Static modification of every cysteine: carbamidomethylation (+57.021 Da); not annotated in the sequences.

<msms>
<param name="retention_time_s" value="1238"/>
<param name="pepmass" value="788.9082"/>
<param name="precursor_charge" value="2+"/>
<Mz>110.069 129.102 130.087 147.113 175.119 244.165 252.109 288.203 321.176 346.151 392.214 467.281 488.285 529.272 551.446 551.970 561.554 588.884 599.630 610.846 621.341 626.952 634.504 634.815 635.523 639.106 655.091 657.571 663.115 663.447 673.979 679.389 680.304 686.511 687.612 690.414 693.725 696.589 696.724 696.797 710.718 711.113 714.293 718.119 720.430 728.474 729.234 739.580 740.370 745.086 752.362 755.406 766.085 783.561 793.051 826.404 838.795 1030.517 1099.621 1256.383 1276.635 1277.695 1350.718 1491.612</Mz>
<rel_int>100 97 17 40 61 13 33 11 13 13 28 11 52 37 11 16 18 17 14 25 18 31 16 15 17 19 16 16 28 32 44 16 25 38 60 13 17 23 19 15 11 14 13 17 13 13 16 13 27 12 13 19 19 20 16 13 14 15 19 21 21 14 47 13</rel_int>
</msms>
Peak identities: H immonium (110.069), y1-H2O (129.102), y1-NH3 (130.087), y1 (147.113), y3 (321.176), b3-H2O (346.151), y4 (392.214), y5 (529.272), b6 (680.304), y13 (1350.718)
Sequence: EPHNTTGLVVHASSK
Certainty: secure
Modifications: none
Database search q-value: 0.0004

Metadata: Taxon: Schistosoma mansoni. The protease here was trypsin.